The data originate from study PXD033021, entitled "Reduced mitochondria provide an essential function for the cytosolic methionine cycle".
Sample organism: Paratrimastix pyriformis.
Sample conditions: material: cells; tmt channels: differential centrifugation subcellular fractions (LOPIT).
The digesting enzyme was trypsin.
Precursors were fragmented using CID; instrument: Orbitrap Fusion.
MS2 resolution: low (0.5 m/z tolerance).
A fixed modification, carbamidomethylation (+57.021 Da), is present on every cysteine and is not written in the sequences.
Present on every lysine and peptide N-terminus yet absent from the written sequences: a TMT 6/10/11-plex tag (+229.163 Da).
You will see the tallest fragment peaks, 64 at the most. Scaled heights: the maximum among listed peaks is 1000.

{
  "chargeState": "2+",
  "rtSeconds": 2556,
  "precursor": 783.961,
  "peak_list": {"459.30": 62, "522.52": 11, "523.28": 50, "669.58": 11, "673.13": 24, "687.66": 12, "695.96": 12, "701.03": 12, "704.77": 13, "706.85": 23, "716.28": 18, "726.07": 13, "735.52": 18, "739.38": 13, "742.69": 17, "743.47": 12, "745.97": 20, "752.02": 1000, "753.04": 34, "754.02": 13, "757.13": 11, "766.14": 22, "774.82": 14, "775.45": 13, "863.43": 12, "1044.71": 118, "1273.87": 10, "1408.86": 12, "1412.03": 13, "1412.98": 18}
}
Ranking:
1. VKENDM(ox)K, probability 65%
2. another sequence or form, probability 35%
Matched peaks:
y2	523.28
y4	752.02
y4 isotope	753.04
b5	1044.71